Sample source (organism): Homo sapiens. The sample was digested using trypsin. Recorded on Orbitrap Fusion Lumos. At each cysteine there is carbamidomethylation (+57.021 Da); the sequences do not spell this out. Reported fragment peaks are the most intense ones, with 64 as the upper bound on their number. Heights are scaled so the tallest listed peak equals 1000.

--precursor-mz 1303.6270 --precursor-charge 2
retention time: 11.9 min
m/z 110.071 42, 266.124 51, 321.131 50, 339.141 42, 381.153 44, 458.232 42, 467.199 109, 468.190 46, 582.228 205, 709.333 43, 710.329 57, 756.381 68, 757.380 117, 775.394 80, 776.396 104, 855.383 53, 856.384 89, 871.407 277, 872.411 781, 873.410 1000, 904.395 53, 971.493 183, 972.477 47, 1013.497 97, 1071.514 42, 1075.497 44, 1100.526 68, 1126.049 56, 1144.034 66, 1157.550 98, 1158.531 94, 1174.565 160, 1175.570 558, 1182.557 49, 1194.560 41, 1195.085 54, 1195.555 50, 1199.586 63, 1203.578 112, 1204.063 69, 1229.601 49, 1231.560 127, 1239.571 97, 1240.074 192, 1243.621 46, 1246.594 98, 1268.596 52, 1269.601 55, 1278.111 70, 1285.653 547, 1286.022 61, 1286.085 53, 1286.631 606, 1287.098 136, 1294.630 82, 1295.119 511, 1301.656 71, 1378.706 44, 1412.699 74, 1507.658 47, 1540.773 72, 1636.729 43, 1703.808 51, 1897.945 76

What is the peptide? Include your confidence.
NSHQNKGHYQNVVEVREEHSSK
Assignment confidence: almost certain
Alternatives: none close

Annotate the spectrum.
110.071 H immonium, 321.131 b3-H2O, 339.141 b3, 458.232 y4, 467.199 b4, 709.333 b6, 855.383 y7-NH3, 872.411 y7, 971.493 y8, 1013.497 y17++, 1100.526 y9, 1126.049 y19-NH3++, 1182.557 y10-NH3, 1194.560 b10, 1195.555 b10 M+1, 1199.586 y10, 1246.594 y21++, 1294.630 precursor-H2O++, 1295.119 precursor-NH3++, 1412.699 y12, 1540.773 y13, 1703.808 y14, 1897.945 y16

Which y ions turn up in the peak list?
y4, y7, y8, y9, y10, y12, y13, y14, y16, y17 and y21.

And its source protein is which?
Semenogelin-1 (SEMG1, P04279), residues 212 to 233.

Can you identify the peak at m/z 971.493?
mz=971.493; ion=y8; description=the last 8 residues (VREEHSSK), charge 1+